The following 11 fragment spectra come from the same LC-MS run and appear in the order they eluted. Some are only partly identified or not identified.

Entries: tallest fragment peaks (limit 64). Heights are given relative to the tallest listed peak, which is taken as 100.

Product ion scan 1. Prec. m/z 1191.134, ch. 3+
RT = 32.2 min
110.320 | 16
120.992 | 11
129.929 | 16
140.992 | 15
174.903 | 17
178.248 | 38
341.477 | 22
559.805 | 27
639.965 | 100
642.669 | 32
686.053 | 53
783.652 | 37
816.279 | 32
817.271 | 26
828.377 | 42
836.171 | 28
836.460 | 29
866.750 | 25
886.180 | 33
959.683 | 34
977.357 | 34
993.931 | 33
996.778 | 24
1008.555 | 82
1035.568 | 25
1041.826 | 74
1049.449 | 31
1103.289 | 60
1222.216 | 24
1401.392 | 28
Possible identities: unknown

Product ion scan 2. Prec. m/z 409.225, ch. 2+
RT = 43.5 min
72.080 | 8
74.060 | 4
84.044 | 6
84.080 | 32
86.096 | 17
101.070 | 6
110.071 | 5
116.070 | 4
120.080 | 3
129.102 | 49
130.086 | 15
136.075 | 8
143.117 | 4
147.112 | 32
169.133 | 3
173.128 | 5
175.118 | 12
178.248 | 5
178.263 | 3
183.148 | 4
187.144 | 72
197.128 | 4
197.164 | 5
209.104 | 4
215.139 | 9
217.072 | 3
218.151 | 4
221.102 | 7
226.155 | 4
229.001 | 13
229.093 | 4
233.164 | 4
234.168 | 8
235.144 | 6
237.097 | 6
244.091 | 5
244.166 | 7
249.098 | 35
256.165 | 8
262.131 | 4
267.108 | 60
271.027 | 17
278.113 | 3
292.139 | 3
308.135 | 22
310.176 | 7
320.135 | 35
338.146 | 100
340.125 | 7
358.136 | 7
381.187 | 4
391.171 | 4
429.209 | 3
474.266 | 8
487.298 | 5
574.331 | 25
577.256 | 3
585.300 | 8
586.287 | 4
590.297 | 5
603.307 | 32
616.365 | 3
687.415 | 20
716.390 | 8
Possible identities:
- TLENNVK, probability 70%
Assigned peaks:
  72.080 imm V
  74.060 a1
  84.044 imm E-18
  84.080 imm K-17
  86.096 imm L/I
  129.102 y1-18
  130.086 y1-17
  147.112 y1
  187.144 a2
  197.128 b2-18
  215.139 b2
  340.125 internal-ENN-18
  358.136 internal-ENN
  474.266 y4
  585.300 y5-18
  586.287 y5-17
  603.307 y5
  716.390 y6

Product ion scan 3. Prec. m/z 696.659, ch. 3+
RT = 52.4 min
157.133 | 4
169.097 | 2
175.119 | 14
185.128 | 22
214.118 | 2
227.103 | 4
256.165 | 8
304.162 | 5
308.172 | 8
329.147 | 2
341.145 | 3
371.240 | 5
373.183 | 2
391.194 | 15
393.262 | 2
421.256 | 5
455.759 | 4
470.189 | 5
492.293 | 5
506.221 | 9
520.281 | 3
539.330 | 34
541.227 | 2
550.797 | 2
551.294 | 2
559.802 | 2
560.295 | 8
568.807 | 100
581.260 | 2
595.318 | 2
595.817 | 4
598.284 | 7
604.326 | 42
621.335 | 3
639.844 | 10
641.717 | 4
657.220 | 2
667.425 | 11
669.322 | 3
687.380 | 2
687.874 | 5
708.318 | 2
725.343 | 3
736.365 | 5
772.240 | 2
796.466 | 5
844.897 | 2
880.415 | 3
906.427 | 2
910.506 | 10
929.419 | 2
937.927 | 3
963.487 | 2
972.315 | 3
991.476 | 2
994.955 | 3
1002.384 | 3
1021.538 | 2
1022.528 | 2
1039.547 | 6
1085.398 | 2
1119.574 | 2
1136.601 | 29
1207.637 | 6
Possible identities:
- VNDADNTKEDSM(+15.99)GANHILK, probability 60%
Assigned peaks:
  214.118 b2
  329.147 b3
  844.897 y15^2+
  880.415 y16^2+
  929.419 y17-17^2+
  937.927 y17^2+
  994.955 y18^2+

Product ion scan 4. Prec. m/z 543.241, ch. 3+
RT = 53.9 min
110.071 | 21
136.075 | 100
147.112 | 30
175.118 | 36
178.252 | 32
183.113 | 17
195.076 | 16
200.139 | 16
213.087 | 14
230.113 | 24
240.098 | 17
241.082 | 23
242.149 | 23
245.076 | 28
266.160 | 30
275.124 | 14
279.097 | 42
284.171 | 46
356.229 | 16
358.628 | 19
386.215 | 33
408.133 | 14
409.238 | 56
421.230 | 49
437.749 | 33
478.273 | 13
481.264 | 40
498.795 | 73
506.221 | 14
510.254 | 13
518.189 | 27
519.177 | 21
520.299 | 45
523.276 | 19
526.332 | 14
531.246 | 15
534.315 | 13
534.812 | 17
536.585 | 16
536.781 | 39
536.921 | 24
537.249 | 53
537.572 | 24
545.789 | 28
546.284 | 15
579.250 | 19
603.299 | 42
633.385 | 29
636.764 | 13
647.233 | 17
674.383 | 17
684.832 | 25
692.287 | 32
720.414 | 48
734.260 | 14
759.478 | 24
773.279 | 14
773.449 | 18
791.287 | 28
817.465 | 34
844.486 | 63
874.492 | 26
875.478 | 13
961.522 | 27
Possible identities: none found

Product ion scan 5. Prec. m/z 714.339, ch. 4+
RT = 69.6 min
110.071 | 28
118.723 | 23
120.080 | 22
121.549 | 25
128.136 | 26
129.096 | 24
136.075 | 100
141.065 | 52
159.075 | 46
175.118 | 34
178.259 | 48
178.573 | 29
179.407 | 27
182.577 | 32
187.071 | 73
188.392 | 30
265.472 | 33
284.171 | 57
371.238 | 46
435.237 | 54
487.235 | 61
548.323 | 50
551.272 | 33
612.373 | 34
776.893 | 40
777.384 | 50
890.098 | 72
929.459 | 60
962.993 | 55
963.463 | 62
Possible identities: unassigned

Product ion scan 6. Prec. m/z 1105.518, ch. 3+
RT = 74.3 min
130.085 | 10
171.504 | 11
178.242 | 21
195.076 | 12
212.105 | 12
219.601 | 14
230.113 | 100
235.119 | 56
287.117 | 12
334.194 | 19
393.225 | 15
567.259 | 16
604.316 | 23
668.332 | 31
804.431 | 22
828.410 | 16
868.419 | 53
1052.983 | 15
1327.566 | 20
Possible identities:
- TQVPHVYTM[+15.9949]SPTKEEMTQNEVSITC[+71.0371]M[+15.9949]VK, probability 30%
- TQVPHVYTMSPTKEEM[+15.9949]TQNEVSITC[+71.0371]M[+15.9949]VK, probability 30%
Assigned peaks, assuming the first:
  130.085 y1-17
  212.105 b2-18
  230.113 b2
  235.119 internal-PH
  567.259 y4
  604.316 y5-64
  804.431 y7-64
  868.419 y7
  1052.983 b18^2+

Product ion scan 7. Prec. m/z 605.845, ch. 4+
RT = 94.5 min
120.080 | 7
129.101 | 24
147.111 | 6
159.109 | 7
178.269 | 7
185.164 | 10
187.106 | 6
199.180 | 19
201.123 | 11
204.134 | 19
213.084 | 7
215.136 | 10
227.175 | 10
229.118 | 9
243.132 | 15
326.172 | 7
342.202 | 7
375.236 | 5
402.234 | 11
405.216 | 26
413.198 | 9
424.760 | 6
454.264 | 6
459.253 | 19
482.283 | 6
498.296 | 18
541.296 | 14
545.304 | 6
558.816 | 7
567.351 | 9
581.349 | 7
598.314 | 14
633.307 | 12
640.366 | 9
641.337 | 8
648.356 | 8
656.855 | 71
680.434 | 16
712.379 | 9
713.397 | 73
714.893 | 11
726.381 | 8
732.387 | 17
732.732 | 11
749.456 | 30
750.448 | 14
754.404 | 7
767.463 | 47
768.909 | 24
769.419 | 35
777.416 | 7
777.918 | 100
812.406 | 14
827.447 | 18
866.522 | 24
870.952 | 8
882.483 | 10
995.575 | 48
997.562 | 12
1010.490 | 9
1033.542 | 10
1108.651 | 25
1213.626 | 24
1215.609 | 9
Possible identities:
- LLKPDLSVELVPLRDVC[+71.0371]GPTGK, probability 90%
Assigned peaks:
  129.101 y1-18
  147.111 y1
  187.106 y2-17
  199.180 a2
  201.123 internal-LS
  204.134 y2
  213.084 internal-PD
  227.175 b2
  229.118 internal-DL
  243.132 internal-EL
  326.172 internal-PDL
  342.202 internal-VEL
  375.236 b7-18^2+
  402.234 y4
  405.216 y11^3+
  424.760 b8-18^2+
  454.264 internal-LKPD
  459.253 y5
  498.296 b9^2+
  567.351 b5
  598.314 y11-18^2+
  633.307 y6
  656.855 y12^2+
  680.434 b6
  713.397 y13^2+
  749.456 b7-18
  750.448 b7-17
  767.463 b7
  768.909 y14-18^2+
  769.419 y14-17^2+
  777.918 y14^2+
  827.447 y15^2+
  866.522 b8
  870.952 y16^2+
  995.575 b9
  1033.542 y19^2+
  1108.651 b10
  1213.626 y11

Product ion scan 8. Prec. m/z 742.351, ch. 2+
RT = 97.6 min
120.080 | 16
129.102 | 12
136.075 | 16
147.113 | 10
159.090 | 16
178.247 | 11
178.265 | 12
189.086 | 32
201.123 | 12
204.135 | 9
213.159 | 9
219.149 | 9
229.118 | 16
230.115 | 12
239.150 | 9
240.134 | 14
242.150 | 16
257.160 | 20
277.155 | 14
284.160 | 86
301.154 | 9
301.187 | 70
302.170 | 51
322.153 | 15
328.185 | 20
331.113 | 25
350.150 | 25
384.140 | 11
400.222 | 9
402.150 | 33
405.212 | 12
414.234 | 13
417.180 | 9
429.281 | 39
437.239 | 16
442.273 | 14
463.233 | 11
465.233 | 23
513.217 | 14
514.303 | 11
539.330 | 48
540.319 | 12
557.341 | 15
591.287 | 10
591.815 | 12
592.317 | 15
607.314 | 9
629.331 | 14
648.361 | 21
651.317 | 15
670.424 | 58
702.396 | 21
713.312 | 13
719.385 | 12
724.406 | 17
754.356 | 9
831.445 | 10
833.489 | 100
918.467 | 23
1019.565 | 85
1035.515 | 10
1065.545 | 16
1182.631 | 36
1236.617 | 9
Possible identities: no peptide assigned

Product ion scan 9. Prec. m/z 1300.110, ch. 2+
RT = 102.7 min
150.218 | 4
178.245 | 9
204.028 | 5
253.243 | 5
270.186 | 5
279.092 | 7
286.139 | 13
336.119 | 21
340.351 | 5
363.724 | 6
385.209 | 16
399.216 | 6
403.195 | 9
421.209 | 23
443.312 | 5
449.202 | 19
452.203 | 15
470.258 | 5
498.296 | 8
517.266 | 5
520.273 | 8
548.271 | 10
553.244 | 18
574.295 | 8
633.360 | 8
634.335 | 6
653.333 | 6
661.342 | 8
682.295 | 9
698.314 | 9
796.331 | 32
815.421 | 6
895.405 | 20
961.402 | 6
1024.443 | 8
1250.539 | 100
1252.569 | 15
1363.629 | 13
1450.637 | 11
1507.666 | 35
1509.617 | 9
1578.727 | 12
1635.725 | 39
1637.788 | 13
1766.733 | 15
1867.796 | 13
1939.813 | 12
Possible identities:
- YDGIVLATMGAGSLPEEVNETC[+71.0371]MK, probability 90%
Assigned peaks:
  286.139 internal-DGI
  336.119 b3
  385.209 internal-DGIV
  421.209 a4
  449.202 b4
  452.203 y3
  520.273 a5
  548.271 b5
  553.244 y4
  682.295 y5
  796.331 y6
  815.421 b8-18
  895.405 y7
  961.402 y18-17^2+
  1024.443 y8
  1250.539 y10
  1363.629 y11
  1450.637 y12
  1507.666 y13
  1578.727 y14
  1635.725 y15
  1867.796 y17

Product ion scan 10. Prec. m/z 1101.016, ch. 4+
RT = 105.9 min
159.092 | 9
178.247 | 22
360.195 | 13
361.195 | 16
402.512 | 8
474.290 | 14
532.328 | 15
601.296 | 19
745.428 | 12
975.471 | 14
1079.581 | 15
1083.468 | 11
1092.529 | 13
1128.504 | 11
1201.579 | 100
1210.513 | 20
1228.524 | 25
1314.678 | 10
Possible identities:
- ETVHESNSGWTPVYVTDNLATM(+15.99)SIQYM(+15.99)LPEDDSAIIWR, probability 60%
Assigned peaks:
  159.092 imm W
  361.195 y2
  474.290 y3
  601.296 y10^2+
  745.428 y6
  975.471 y8
  1201.579 y10
  1210.513 b11-18
  1228.524 b11
  1314.678 y11

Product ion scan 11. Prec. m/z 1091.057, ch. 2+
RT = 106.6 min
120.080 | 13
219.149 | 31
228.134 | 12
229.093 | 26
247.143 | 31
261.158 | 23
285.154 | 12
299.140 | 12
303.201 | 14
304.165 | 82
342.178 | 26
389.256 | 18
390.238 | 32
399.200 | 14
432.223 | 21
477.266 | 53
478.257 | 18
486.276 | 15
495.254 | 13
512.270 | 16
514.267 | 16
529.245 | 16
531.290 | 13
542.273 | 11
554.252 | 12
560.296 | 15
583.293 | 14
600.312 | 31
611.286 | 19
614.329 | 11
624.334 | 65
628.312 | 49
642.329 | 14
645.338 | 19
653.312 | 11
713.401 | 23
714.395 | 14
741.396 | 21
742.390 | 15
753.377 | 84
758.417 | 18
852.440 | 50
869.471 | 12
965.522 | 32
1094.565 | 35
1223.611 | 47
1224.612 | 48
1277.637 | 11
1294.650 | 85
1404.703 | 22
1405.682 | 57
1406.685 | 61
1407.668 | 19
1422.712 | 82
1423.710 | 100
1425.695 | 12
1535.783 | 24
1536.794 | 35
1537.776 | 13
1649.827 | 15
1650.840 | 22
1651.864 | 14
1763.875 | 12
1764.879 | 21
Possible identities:
- LFLEDETTEGIIM(+15.99)LGEIGGK, probability 60%
Assigned peaks:
  120.080 imm F
  261.158 b2
  560.296 y6
  600.312 b5-18

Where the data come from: Recorded for this sample: organism: Saccharomyces cerevisiae. Digestion protease: trypsin. Fragmentation by HCD.